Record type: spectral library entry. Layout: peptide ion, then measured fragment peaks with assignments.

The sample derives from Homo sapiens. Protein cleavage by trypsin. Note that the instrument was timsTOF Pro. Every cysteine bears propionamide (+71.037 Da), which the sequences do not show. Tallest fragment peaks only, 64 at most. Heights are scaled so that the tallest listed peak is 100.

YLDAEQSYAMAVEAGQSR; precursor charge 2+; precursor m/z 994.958
249.16, 24 = a2
277.16, 19 = b2
360.13, 27
392.18, 43 = b3
396.22, 18
405.21, 19
447.17, 47
452.20, 15
486.24, 22
518.27, 50 = y5
531.21, 24
532.27, 19
548.29, 17
567.24, 20
592.26, 18 = b5
616.26, 23
647.29, 17
647.31, 50 = y6
648.31, 16
666.31, 26
678.30, 100
679.31, 28
679.84, 16
699.83, 18
704.35, 17
720.33, 26 = b6
728.22, 19
746.38, 30 = y7
747.37, 34
754.41, 16
763.85, 15 = y14 2+
791.38, 31
801.89, 24
807.35, 30 = b7
809.37, 15
817.42, 55 = y8
852.45, 22
862.46, 15
870.45, 23
872.49, 20
874.91, 29
906.41, 15
924.96, 16
932.44, 16
948.46, 31 = y9
970.42, 21 = b8
982.43, 23
986.99, 21
987.48, 22
996.98, 35
997.04, 16
1017.55, 15
1019.49, 53 = y10
1019.53, 22
1039.06, 18
1101.03, 18
1173.58, 16
1176.66, 15
1182.56, 32 = y11
1202.63, 15
1215.54, 21
1270.61, 22
1397.64, 28 = y13
1541.66, 17
How sure: near certain, 99%

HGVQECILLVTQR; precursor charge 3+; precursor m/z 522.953
258.16, 3
276.15, 3 = b3-H2O
286.15, 4 = y2-NH3
294.16, 8 = b3
310.65, 8
358.20, 3
363.67, 3
370.18, 3
387.20, 8 = y3-NH3
387.64, 3
400.61, 3
404.23, 29 = y3
406.20, 3
422.21, 16 = b4
423.16, 4
430.90, 3
457.14, 4
468.20, 3
476.21, 3
485.28, 4 = y4-H2O
486.27, 4 = y4-NH3
492.86, 3
497.22, 4
503.29, 73 = y4
504.32, 4
505.26, 3
505.53, 3
533.24, 5
548.53, 4
549.24, 3
551.26, 47 = b5
558.75, 4
572.35, 6
581.34, 5
588.25, 4
596.29, 3
598.36, 4 = y5-H2O
599.36, 4
600.37, 3
601.76, 4
616.38, 100 = y5
620.28, 28
620.30, 4
642.37, 4
651.34, 3
683.32, 3
694.38, 3
697.31, 7 = a6
697.33, 3
714.38, 4
725.30, 44 = b6
726.31, 14
729.46, 55 = y6
733.36, 6
734.37, 4
810.39, 6
810.40, 4
838.39, 46 = b7
842.55, 14 = y7
933.47, 3
951.47, 12 = b8
953.47, 6
1064.56, 5 = b9
1181.37, 3
How sure: near certain, 99%

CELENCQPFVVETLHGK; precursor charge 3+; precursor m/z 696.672
202.11, 7
276.10, 23 = a2
289.09, 8 = internal NC
304.10, 29 = b2
323.18, 11 = y3-H2O
341.19, 29 = y3
344.20, 18 = internal PFV
357.18, 10 = internal LEN
365.15, 29
373.66, 7
417.18, 23 = b3
417.66, 12
418.15, 9
420.67, 11
426.18, 9
454.28, 17 = y4
499.19, 7
518.23, 7 = a4
526.72, 7
531.22, 11 = internal LENC
537.24, 12
546.21, 10
546.23, 43 = b4
552.31, 7
555.33, 38 = y5
563.82, 30 = y10 2+
564.32, 41 = y10 2+ M+1
590.26, 9
615.26, 11
616.30, 7
642.25, 10 = b5-H2O
644.25, 8
653.36, 7
655.34, 10
659.28, 12
660.27, 74 = b5
666.35, 20 = y6-H2O
673.36, 12
684.37, 52 = y6
687.38, 9
691.33, 8
698.32, 8
698.34, 15
729.29, 28
746.32, 9
768.43, 12
783.43, 100 = y7
796.39, 7
834.31, 11 = b6
835.32, 15
836.46, 13
857.34, 13
882.50, 79 = y8
917.46, 7
923.50, 23
946.35, 10
962.37, 28 = b7
1029.57, 40 = y9
1031.59, 15
1052.42, 15
1108.62, 8 = y10-H2O
1116.59, 12
1126.62, 96 = y10
1166.54, 8
How sure: near certain, 99%

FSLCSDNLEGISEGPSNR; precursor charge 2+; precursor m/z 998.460
243.13, 4 = internal LE
330.18, 5 = b3-H2O
376.19, 8 = y3
409.13, 5
456.18, 5
473.25, 25 = y4
494.24, 13
495.23, 4
504.25, 4
530.27, 53 = y5
531.28, 9
535.27, 4
591.26, 5 = b5-H2O
659.31, 27 = y6
703.38, 5
724.29, 10 = b6
726.30, 6
746.35, 100 = y7
747.37, 4
754.83, 5
812.69, 4
821.31, 12 = b7-NH3
824.86, 4 = y15 2+
825.36, 9
838.33, 8 = b7
839.35, 5
844.31, 4
859.43, 13 = y8
881.40, 10 = y16 2+
890.94, 4
898.43, 5 = y9-H2O
916.45, 28 = y9
917.41, 8
925.93, 7
928.44, 4
933.40, 7 = b8-H2O
933.43, 5
951.42, 19 = b8
953.43, 4
970.28, 5
981.45, 4
982.43, 5
989.43, 4 = precursor-H2O 2+
989.95, 6 = precursor-NH3 2+
990.94, 13
1000.44, 6
1000.82, 6
1001.46, 4
1005.46, 4
1027.47, 5 = y10-H2O
1045.50, 23 = y10
1046.48, 4
1047.52, 5
1048.50, 4
1080.46, 16 = b9
1082.46, 5
1137.48, 7 = b10
1159.58, 4
1233.56, 6 = b11-NH3
1251.57, 5
1251.59, 7
1273.62, 5
1474.66, 19 = y14
1475.71, 5
How sure: near certain, 99%

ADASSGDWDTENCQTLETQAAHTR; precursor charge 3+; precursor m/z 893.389
258.11, 25 = b3
300.12, 17
327.13, 32 = b4-H2O
345.14, 15 = b4
347.12, 16 = internal SSGD
351.13, 13
400.14, 13
414.17, 43 = b5-H2O
418.16, 15
432.17, 25 = b5
443.19, 17
471.19, 15 = b6-H2O
478.20, 23
484.26, 17 = y4
489.19, 13 = b6
495.76, 12
545.31, 14
550.71, 12
564.29, 13 = y10 2+
604.23, 60 = b7
605.22, 14
606.26, 23
637.79, 12
719.34, 12
720.35, 15
772.38, 14 = y13 2+
772.87, 23
773.33, 26
784.40, 18 = y7
785.40, 32
794.39, 13
807.68, 21
810.87, 14
826.81, 14
831.36, 14 = y22 3+
832.36, 31
833.39, 12
837.38, 21
881.71, 25
884.40, 39
887.38, 22 = precursor-H2O 3+
887.41, 19 = y15 2+
895.44, 17 = y8-H2O
913.45, 29 = y8
936.43, 14
944.93, 75 = y16 2+
948.38, 13
1026.53, 22 = y9
1037.94, 18
1037.98, 59 = y17 2+
1038.46, 49
1057.96, 12
1066.49, 14
1095.47, 18 = y18 2+
1096.48, 46
1123.99, 90 = y19 2+
1124.52, 12
1167.50, 100 = y20 2+
1180.57, 12
1192.03, 12
1202.02, 16 = b22 2+
1211.03, 37 = y21 2+
1246.55, 22 = y22 2+
1248.55, 18
How sure: near certain, 99%